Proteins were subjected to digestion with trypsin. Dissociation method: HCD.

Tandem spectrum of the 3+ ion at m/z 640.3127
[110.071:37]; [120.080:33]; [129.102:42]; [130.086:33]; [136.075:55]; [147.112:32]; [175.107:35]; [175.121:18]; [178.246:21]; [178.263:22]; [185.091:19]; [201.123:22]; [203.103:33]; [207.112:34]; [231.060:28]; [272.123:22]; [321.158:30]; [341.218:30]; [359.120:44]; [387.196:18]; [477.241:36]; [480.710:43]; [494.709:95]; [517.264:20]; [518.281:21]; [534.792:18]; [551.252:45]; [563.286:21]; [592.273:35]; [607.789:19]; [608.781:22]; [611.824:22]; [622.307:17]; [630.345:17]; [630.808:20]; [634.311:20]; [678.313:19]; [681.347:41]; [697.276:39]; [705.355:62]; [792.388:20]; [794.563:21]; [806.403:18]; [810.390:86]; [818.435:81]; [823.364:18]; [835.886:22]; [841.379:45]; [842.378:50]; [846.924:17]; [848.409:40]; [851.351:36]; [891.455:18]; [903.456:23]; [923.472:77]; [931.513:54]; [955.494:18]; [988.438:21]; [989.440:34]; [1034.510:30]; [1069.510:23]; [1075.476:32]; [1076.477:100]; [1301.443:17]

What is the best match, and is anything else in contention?
HSDDELPGHLLLDSGASR
Match confidence: 99%

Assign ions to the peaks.
110.071: imm H
175.121: y1
477.241: y5
494.709: b9²⁺
534.792: y10²⁺
551.252: b10²⁺
592.273: y6
607.789: b11²⁺
611.824: y12²⁺
634.311: parent-H2O³⁺
697.276: b6
705.355: y7
818.435: y8
851.351: b8
891.455: y17²⁺
931.513: y9

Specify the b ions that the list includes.
b6, b8, b9, b10 and b11.